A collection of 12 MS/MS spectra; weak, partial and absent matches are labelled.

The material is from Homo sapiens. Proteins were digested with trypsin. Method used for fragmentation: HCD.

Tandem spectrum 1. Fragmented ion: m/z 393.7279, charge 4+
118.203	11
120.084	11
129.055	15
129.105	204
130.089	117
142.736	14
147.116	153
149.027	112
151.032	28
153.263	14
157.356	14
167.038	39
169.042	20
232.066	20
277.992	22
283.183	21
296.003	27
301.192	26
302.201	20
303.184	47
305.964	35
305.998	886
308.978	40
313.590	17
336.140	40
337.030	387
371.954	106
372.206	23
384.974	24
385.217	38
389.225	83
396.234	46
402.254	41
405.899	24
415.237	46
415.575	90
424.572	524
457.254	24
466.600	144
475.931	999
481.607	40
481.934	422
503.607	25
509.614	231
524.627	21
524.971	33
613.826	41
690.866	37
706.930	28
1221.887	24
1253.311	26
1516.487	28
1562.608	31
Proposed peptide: [Acetyl]-SVAKLQDERTVRK
Reliability: low, 60%
Also possible: anything else [low, 40%]
Explained peaks:
- 475.931: b12(3+)
- 389.225: prec-H2O(4+)

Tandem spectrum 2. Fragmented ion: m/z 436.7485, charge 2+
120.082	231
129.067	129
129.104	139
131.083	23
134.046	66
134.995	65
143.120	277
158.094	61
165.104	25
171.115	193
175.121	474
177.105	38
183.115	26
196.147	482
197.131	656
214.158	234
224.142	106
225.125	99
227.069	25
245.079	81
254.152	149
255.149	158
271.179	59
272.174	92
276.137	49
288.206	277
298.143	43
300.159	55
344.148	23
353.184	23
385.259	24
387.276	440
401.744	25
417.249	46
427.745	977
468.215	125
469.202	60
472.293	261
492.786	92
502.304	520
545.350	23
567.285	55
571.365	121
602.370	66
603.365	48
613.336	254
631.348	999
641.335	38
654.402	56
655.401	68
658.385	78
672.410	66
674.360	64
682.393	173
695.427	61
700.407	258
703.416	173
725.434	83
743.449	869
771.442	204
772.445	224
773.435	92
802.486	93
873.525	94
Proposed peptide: QIEN[Deamidated]VLR
Reliability: very high, 99%
Chemical formula: C37H65N11O13; Calculated mass: 871.4763 Da; Protein match: Eukaryotic translation initiation factor 2 subunit 2 (EIF2S2, P20042); Residues: 266-272
Explained peaks:
- 175.121: y1
- 288.206: y2
- 387.276: y3
- 502.304: y4
- 631.348: y5
- 158.094: y1-NH3
- 271.179: y2-NH3
- 613.336: y5-H2O
- 224.142: b2-H2O
- 225.125: b2-NH3
- 353.184: b3-H2O
- 468.215: b4-H2O
- 469.202: b4-NH3
- 567.285: b5-H2O
- 214.158: a2
- 427.745: prec-H2O(2+)
- 227.069: internal EN[Deamidated]-H2O
- 245.079: internal EN[Deamidated]
- 344.148: internal EN[Deamidated]V

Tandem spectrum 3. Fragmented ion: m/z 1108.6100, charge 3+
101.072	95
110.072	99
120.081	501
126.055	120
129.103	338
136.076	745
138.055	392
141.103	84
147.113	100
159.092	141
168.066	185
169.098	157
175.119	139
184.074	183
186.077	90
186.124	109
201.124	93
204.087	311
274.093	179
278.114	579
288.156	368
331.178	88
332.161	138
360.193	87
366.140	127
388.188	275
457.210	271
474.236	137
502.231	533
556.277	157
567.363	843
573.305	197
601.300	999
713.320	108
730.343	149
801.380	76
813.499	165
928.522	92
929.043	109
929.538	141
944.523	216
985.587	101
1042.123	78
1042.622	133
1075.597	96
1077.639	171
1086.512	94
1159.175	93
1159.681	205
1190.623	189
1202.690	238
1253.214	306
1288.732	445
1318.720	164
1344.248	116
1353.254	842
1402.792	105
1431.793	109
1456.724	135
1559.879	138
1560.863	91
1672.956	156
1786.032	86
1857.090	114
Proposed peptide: Q[Deamidated]LYNVEATSYALLALLQLKDFDFVPPVVR
Reliability: low, 60%
Also possible: QLYNVEATSYALLALLQLKDFDFVPPVVR as its M+1 isotope [very low, 35%]
The 1 Da shift has two readings: isotope or deamidation.
Protein match: Complement C3 (C3, P01024); Residues: 1226-1254
Explained peaks under the best match:
- 175.119: y1
- 567.363: y5
- 813.499: y7
- 928.522: y8
- 1075.597: y9
- 1190.623: y10
- 1318.720: y11
- 1431.793: y12
- 1672.956: y14
- 1786.032: y15
- 929.043: y16(2+)
- 985.587: y17(2+)
- 1042.123: y18(2+)
- 1077.639: y19(2+)
- 1159.175: y20(2+)
- 1202.690: y21(2+)
- 1253.214: y22(2+)
- 1288.732: y23(2+)
- 1353.254: y24(2+)
- 1402.792: y25(2+)
- 1344.248: y24-H2O(2+)
- 388.188: b3-H2O
- 502.231: b4-H2O
- 601.300: b5-H2O
- 730.343: b6-H2O
- 801.380: b7-H2O
- 278.114: internal YN
- 101.072: imm(Q)
- 120.081: imm(F)
- 136.076: imm(Y)
- 929.538: y16(2+) iso1
- 1042.622: y18(2+) iso1
- 1159.681: y20(2+) iso1

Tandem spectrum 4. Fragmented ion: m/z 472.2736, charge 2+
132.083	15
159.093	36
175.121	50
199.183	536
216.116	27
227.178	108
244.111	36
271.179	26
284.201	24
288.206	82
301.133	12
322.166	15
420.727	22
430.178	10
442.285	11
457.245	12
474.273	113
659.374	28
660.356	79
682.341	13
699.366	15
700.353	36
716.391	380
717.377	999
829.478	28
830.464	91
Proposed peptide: LIGWGQ[Deamidated]IR
Reliability: very high, 99%
Chemical formula: C44H70N12O11; Calculated mass: 942.5287 Da
Explained peaks:
- 175.121: y1
- 288.206: y2
- 474.273: y4
- 660.356: y5
- 717.377: y6
- 830.464: y7
- 227.178: b2
- 284.201: b3
- 271.179: y2-NH3
- 457.245: y4-NH3
- 322.166: y5-NH3(2+)
- 700.353: y6-NH3
- 199.183: a2
- 216.116: internal GW-CO
- 244.111: internal GW
- 301.133: internal GWG
- 430.178: internal GWGQ[Deamidated]
- 159.093: imm(W)

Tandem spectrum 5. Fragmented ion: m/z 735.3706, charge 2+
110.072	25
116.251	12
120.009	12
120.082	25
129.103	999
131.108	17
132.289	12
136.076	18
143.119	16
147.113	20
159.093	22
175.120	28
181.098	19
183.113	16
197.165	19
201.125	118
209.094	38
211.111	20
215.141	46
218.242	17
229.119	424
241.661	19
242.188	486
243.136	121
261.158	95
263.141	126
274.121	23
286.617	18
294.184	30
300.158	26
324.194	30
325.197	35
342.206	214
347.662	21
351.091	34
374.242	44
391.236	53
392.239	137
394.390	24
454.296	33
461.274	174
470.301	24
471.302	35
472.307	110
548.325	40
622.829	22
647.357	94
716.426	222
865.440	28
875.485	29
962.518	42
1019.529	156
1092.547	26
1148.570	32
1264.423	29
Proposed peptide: [Gln->pyro-Glu]-QPLEGSDLWSLNK
Reliability: very high, 99%
Chemical formula: C66H100N16O22; Calculated mass: 1468.7198 Da; Protein match: Multidrug resistance-associated protein 1 (ABCC1, P33527); Residues: 234-246
Explained peaks:
- 147.113: y1
- 261.158: y2
- 374.242: y3
- 461.274: y4
- 647.357: y5
- 1019.529: y9
- 1148.570: y10
- 209.094: b2
- 129.103: y1-H2O
- 181.098: a2
- 294.184: a3
- 159.093: imm(W)

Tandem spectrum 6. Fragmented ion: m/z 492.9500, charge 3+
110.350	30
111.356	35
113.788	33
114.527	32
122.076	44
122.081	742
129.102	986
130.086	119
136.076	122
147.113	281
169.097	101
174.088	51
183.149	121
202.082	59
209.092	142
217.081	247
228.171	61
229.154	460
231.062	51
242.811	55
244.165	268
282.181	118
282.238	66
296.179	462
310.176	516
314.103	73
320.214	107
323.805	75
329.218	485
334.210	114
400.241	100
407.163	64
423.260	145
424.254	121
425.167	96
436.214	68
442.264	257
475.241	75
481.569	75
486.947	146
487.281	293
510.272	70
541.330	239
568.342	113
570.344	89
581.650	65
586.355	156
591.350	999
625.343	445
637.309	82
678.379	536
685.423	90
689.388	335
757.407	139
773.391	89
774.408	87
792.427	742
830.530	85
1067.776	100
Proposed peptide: VKKETVNSPAIYK
Reliability: high, 90%
Chemical formula: C67H113N17O20; Calculated mass: 1475.8348 Da; Protein match: Probable U3 small nucleolar RNA-associated protein 11 (UTP11, Q9Y3A2); Residues: 234-246
Explained peaks:
- 147.113: y1
- 310.176: y2
- 423.260: y3
- 591.350: y5
- 296.179: y5(2+)
- 678.379: y6
- 792.427: y7
- 625.343: y11(2+)
- 689.388: y12(2+)
- 228.171: b2
- 586.355: b5
- 685.423: b6
- 400.241: b7(2+)
- 129.102: y1-H2O
- 130.086: y1-NH3
- 774.408: y7-H2O
- 568.342: b5-H2O
- 334.210: b6-H2O(2+)
- 486.947: prec-H2O(3+)
- 487.281: prec-NH3(3+)
- 169.097: internal PA
- 174.088: internal NS-CO
- 202.082: internal NS
- 282.181: internal PAI
- 136.076: imm(Y)

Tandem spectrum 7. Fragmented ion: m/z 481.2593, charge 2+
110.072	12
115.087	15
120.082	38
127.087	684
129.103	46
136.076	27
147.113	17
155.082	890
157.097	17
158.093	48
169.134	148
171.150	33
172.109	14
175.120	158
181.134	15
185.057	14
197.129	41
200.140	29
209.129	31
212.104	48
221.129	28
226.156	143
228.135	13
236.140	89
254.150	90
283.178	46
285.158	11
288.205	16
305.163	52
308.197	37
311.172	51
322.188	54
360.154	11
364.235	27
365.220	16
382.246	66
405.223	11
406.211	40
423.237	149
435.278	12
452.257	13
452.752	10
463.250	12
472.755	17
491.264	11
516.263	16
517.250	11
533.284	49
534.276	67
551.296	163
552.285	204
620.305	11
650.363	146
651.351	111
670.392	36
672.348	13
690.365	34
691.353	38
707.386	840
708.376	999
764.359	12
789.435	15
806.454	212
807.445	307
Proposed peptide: GPVGVQ[Deamidated]TFR
Reliability: high, 85%
Also possible: GPVGVQTFR as its M+1 isotope [very low, 15%]
The 1 Da shift has two readings: isotope or deamidation.
Chemical formula: C43H68N12O13; Calculated mass: 960.5029 Da
Explained peaks under the best match:
- 175.120: y1
- 322.188: y2
- 423.237: y3
- 552.285: y4
- 651.351: y5
- 708.376: y6
- 807.445: y7
- 452.752: y8(2+)
- 155.082: b2
- 254.150: b3
- 311.172: b4
- 158.093: y1-NH3
- 305.163: y2-NH3
- 405.223: y3-H2O
- 406.211: y3-NH3
- 534.276: y4-H2O
- 690.365: y6-H2O
- 691.353: y6-NH3
- 789.435: y7-H2O
- 236.140: b3-H2O
- 127.087: a2
- 226.156: a3
- 283.178: a4
- 129.103: internal VG-CO
- 157.097: internal VG
- 169.134: internal PV-CO
- 197.129: internal PV
- 120.082: imm(F)

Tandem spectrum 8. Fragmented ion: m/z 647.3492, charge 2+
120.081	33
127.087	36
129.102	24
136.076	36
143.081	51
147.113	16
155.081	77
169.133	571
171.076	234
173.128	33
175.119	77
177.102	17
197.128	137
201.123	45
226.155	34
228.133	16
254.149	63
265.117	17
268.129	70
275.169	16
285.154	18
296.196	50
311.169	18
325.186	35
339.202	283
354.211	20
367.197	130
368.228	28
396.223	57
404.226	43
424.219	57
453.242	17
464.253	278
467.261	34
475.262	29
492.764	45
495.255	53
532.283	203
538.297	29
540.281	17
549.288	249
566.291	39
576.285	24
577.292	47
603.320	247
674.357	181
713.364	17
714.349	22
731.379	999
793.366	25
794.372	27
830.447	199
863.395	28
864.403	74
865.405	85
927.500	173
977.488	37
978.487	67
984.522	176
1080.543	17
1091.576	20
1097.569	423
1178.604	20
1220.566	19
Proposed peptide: [Acetyl]-GIPGPVGAAGATGAR
Reliability: very high, 99%
Chemical formula: C55H92N18O18; Calculated mass: 1292.6837 Da; Protein match: Collagen alpha-2(I) chain (COL1A2, P08123); Residues: 328-342
Explained peaks:
- 175.119: y1
- 404.226: y4
- 475.262: y5
- 532.283: y6
- 603.320: y7
- 674.357: y8
- 731.379: y9
- 830.447: y10
- 927.500: y11
- 984.522: y12
- 492.764: y12(2+)
- 367.197: b4
- 464.253: b5
- 713.364: y9-H2O
- 714.349: y9-NH3
- 339.202: a4
- 127.087: internal PG-CO
- 143.081: internal AA
- 155.081: internal PG
- 169.133: internal PV-CO
- 197.128: internal PV
- 228.133: internal VGA
- 254.149: internal GPV
- 311.169: internal GPVG
- 325.186: internal PVGA
- 396.223: internal PVGAA
- 453.242: internal PVGAAG

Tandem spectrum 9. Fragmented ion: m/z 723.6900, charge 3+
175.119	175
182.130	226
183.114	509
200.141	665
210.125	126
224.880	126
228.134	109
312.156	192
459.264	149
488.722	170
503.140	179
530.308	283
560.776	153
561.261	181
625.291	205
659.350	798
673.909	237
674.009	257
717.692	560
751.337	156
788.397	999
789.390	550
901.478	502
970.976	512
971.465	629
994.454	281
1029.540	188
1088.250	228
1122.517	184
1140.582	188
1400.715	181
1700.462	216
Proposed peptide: QVTESSHLEQ[Deamidated]QLEEANAVR
Reliability: moderate, 75%
Also possible: QVTESSHLEQQLEEANAVR as its M+1 isotope [very low, 20%]; QVTESSHLEQQ[Deamidated]LEEANAVR [very low, 5%]
Protein match: Serine/threonine-protein kinase MRCK alpha (CDC42BPA, Q5VT25); Residues: 502-520
Explained peaks under the best match:
- 175.119: y1
- 459.264: y4
- 530.308: y5
- 659.350: y6
- 788.397: y7
- 901.478: y8
- 1029.540: y9
- 1400.715: y12
- 971.465: y17(2+)
- 228.134: b2
- 1140.582: y10-H2O
- 210.125: b2-H2O
- 312.156: b3-NH3
- 751.337: b7-H2O
- 994.454: b9-NH3
- 1122.517: b10-H2O
- 200.141: a2
- 717.692: prec-H2O(3+)

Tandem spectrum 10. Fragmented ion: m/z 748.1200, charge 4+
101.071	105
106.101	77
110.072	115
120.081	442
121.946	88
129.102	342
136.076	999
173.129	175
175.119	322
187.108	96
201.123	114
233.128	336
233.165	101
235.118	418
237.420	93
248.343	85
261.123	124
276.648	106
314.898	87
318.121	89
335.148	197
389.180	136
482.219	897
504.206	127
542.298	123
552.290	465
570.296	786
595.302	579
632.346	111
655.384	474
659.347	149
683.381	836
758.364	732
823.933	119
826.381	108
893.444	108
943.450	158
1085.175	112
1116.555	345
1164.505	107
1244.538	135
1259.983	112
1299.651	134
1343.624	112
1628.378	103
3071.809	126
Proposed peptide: RTPQSIPYQDLPHLVN[Deamidated]ADGQYLFC[Carbamidomethyl]R
Reliability: high, 90%
Chemical formula: C133H201N37O40S; Calculated mass: 2988.4552 Da; Protein match: Monoglyceride lipase (MGLL, Q99685); Residues: 9-33
Explained peaks:
- 175.119: y1
- 335.148: y2
- 482.219: y3
- 595.302: y4
- 758.364: y5
- 943.450: y7
- 1244.538: y10
- 1343.624: y11
- 570.296: b5
- 683.381: b6
- 1299.651: b11
- 823.933: b14(2+)
- 1116.555: b20(2+)
- 318.121: y2-NH3
- 893.444: y15-H2O(2+)
- 233.128: b4-H2O(2+)
- 552.290: b5-H2O
- 276.648: b5-H2O(2+)
- 655.384: a6
- 173.129: internal SI-CO
- 201.123: internal SI
- 235.118: internal PH
- 261.123: internal PY
- 389.180: internal PYQ
- 504.206: internal PYQD
- 101.071: imm(Q)
- 110.072: imm(H)
- 120.081: imm(F)
- 136.076: imm(Y)

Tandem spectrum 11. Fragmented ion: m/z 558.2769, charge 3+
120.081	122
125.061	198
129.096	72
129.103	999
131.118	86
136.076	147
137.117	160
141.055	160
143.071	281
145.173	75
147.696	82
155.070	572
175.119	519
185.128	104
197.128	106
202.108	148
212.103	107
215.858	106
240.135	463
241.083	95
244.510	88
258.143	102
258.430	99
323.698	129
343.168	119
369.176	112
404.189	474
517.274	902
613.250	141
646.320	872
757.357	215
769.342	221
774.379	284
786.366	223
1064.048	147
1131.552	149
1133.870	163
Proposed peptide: [Carbamyl]-LQEKEDLQELNDR
Reliability: very high, 99%
Chemical formula: C68H113N21O28; Calculated mass: 1671.8064 Da; Protein match: Prelamin-A/C (LMNA, P02545); Residues: 29-41
Explained peaks:
- 175.119: y1
- 404.189: y3
- 517.274: y4
- 646.320: y5
- 774.379: y6
- 786.366: b6
- 757.357: y6-NH3
- 769.342: b6-NH3
- 129.103: a1

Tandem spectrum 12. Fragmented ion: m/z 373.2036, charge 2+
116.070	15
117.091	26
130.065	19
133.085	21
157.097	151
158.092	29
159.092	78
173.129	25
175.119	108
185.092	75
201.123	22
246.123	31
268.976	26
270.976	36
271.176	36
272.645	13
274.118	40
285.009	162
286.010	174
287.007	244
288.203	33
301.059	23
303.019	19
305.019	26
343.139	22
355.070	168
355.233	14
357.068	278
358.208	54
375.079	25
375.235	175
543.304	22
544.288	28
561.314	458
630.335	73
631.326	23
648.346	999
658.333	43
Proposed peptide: PSWSLR
Reliability: moderate, 80%
Also possible: PSWSIR [very low, 20%]
Leucine and isoleucine cannot be told apart here.
Explained peaks under the best match:
- 175.119: y1
- 288.203: y2
- 375.235: y3
- 561.314: y4
- 648.346: y5
- 185.092: b2
- 158.092: y1-NH3
- 271.176: y2-NH3
- 358.208: y3-NH3
- 543.304: y4-H2O
- 544.288: y4-NH3
- 272.645: y4-NH3(2+)
- 630.335: y5-H2O
- 631.326: y5-NH3
- 157.097: a2
- 173.129: internal SL-CO
- 201.123: internal SL
- 246.123: internal SW-CO
- 274.118: internal SW
- 159.092: imm(W)